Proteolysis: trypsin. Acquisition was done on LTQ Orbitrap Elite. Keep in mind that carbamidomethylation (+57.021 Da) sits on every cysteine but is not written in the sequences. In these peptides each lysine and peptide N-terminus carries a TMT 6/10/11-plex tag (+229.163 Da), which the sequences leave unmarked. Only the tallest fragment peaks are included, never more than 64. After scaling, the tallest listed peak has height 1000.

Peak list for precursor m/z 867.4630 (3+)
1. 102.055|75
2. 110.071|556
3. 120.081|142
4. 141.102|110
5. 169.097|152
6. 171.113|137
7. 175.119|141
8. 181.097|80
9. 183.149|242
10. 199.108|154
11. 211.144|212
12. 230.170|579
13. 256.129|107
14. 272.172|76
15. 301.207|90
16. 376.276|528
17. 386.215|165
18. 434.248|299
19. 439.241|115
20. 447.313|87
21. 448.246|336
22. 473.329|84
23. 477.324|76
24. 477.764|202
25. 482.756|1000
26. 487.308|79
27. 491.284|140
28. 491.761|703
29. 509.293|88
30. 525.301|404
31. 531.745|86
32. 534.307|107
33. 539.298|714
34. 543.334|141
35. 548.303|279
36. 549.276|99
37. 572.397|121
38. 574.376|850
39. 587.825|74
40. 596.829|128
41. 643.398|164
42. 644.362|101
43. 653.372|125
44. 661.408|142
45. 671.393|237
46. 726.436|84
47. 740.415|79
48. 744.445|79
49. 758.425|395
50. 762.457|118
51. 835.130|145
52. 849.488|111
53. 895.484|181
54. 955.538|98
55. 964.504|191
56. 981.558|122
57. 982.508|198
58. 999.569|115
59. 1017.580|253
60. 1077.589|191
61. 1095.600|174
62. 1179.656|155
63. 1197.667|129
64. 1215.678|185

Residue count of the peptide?
Residue count: 20.

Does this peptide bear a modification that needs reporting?
Modified: yes (phosphorylation on T12).

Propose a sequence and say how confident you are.
ALEQSHSLPLPT[Phospho]PASTSPTK
Posterior probability: 90%
Competing matches: ALEQSHS[Phospho]LPLPTPASTSPTK (10%)
The fragments leave the site open.

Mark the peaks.
y1: 376.276
y2: 477.324
y3: 574.376
y4: 661.408
y5: 762.457
y6: 849.488
y8: 1017.580
y8++: 509.293
b1: 301.207
b3: 543.334
b4: 671.393
b5: 758.425
b6: 895.484
b6++: 448.246
b7: 982.508
b7++: 491.761
b8: 1095.600
b8++: 548.303
b9++: 596.829
b10++: 653.372
y4-H2O: 643.398
y5-H2O: 744.445
y8-H2O: 999.569
y10-H3PO4: 1197.667
b5-H2O: 740.415
b6-H2O++: 439.241
b7-H2O: 964.504
b7-H2O++: 482.756
b8-H2O: 1077.589
b8-H2O++: 539.298
b9-H2O++: 587.825
b10-H2O++: 644.362
int PA-CO: 141.102
int PA: 169.097
int PT-CO: 171.113
int PT-H2O: 181.097
int LP-CO: 183.149
int PT: 199.108
int LP: 211.144
int PAS: 256.129
E immonium: 102.055
H immonium: 110.071
tag ion: 230.170

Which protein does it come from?
Guanine nucleotide exchange factor DBS (Mcf2l, Q63406), residues 960 to 979.